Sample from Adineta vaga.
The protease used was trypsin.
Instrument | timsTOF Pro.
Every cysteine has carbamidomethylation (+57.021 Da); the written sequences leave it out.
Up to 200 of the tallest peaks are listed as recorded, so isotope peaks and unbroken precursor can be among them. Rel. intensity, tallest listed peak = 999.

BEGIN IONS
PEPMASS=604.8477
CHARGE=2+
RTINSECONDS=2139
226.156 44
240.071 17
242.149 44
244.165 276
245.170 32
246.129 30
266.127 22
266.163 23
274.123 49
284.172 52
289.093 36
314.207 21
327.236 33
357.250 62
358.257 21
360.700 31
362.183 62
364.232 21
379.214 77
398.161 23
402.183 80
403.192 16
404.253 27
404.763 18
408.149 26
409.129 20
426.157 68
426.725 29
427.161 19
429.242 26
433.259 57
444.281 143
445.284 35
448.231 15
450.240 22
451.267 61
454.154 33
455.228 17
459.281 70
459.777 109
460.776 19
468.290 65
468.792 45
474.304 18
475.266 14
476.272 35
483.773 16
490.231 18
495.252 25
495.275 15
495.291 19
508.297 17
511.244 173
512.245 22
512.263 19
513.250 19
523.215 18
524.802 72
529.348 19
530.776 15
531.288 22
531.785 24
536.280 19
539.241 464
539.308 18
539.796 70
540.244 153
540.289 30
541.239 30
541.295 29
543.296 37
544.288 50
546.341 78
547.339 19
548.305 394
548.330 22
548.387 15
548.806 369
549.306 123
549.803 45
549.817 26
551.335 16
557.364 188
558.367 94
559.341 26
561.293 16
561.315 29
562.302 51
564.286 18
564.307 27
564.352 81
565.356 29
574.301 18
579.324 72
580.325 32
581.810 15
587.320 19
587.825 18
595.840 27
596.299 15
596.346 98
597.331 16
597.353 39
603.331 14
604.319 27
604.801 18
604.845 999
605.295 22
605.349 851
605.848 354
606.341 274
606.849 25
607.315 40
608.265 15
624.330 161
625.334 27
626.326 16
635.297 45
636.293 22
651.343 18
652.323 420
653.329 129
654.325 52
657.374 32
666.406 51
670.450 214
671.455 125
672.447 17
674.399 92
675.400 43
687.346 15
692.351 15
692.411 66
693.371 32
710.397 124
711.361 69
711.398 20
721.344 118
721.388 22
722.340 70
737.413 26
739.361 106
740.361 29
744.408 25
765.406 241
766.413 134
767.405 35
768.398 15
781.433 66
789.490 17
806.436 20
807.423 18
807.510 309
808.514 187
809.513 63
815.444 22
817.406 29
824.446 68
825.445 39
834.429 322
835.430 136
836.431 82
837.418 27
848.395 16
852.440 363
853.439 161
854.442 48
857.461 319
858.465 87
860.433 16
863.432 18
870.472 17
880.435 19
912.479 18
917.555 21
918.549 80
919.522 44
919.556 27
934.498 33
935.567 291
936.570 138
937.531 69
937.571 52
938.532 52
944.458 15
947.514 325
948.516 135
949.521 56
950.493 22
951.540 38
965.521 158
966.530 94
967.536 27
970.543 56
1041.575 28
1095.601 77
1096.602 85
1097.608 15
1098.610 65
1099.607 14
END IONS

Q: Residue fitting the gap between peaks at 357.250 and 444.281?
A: Here the gap is 87.031, a match for serine (S) with its residue mass of 87.032.

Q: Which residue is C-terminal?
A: Lysine, symbol K.

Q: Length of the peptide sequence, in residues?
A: 10 residues.

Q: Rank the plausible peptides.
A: ICQHILSLPK (confidence 99%)

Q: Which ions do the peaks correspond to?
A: y2-H2O (226.16), y2 (244.17), y2 M+1 (245.17), a2 (246.13), internal QH (266.13), b2 (274.12), internal ILS (314.21), y3 (357.25), y3 M+1 (358.26), internal HIL (364.23), b3 (402.18), y7^2+ (404.25), internal CQH (426.16), b7^2+ (426.73), internal CQH M+1 (427.16), y4 (444.28), y4 M+1 (445.28), internal HILS (451.27), y8-H2O^2+ (459.28), y8-NH3^2+ (459.78), y8^2+ (468.29), y8^2+ M+1 (468.79), a4 (511.24), a4 M+1 (512.25), b9^2+ (531.79), b4 (539.24), y9-H2O^2+ (539.31), y9-NH3^2+ (539.80), b4 M+1 (540.24), y9^2+ (548.31), y9^2+ M+1 (548.81), y9^2+ M+2 (549.31), y9^2+ M+3 (549.80), y5 (557.36), y5 M+1 (558.37), p-H2O^2+ (595.84), p^2+ (604.85), p^2+ M+1 (605.35), p^2+ M+2 (605.85), a5 (624.33), a5 M+1 (625.33), b5-NH3 (635.30), b5 (652.32), b5 M+1 (653.33), y6 (670.45), y6 M+1 (671.46), a6 (737.41), b6 (765.41), b6 M+1 (766.41), y7-H2O (789.49), y7 (807.51), y7 M+1 (808.51), y7 M+2 (809.51), a7 (824.45), a7 M+1 (825.45), b7-H2O (834.43), b7-H2O M+1 (835.43), b7-H2O M+2 (836.43), b7 (852.44), b7 M+1 (853.44), b7 M+2 (854.44), y8-H2O (917.56), y8-NH3 (918.55), y8-NH3 M+1 (919.56), y8 (935.57), y8 M+1 (936.57), a8 (937.53), y8 M+2 (937.57), a8 M+1 (938.53), b8-H2O (947.51), b8-H2O M+1 (948.52), b8-H2O M+2 (949.52), b8 (965.52), b8 M+1 (966.53), b8 M+2 (967.54), y9 (1095.60), y9 M+1 (1096.60), y9 M+2 (1097.61)

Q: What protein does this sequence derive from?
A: ACB domain-containing protein (EDS130_LOCUS27383, A0A814ZBI5, Adineta ricciae), residues 330 to 339.

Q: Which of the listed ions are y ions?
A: y2, y3, y4, y5, y6, y7, y8 and y9.

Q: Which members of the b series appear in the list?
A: b2, b3, b4, b5, b6, b7, b8 and b9.